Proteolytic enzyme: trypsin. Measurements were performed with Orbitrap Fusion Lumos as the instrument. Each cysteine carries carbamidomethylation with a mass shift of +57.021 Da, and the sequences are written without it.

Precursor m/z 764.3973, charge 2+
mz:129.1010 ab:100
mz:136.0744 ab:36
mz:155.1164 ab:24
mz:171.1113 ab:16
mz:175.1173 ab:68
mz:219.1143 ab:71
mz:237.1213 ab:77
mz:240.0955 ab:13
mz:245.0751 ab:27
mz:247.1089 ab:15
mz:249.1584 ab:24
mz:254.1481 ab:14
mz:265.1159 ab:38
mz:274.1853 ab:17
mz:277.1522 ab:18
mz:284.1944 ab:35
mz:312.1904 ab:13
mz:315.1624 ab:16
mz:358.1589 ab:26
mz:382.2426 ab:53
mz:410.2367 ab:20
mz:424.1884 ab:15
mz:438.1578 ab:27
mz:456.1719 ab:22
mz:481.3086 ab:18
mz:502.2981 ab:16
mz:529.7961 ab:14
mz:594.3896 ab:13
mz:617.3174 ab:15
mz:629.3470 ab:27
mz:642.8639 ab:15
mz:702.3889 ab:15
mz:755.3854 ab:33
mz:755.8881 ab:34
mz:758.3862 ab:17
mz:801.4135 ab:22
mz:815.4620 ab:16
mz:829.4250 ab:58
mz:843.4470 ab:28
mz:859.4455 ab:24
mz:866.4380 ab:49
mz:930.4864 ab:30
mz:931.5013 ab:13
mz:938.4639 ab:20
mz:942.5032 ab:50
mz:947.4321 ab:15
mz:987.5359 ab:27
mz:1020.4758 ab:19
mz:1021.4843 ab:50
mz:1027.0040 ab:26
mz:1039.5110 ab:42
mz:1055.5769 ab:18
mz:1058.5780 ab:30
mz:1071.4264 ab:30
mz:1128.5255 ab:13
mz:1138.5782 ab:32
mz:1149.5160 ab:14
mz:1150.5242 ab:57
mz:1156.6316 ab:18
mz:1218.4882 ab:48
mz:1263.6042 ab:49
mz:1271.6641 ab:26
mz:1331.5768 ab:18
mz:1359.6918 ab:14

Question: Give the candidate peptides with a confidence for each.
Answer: QQDTILAEGLHFR (confidence 0.99)

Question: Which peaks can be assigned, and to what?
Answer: 175.1173 [y1], 629.3470 [y5], 758.3862 [y6], 829.4250 [y7], 942.5032 [y8], 1156.6316 [y10], 1271.6641 [y11], 240.0955 [b2-NH3], 456.1719 [b4-NH3], 755.3854 [parent-H2O(2+)], 755.8881 [parent-H2O(2+) 13C]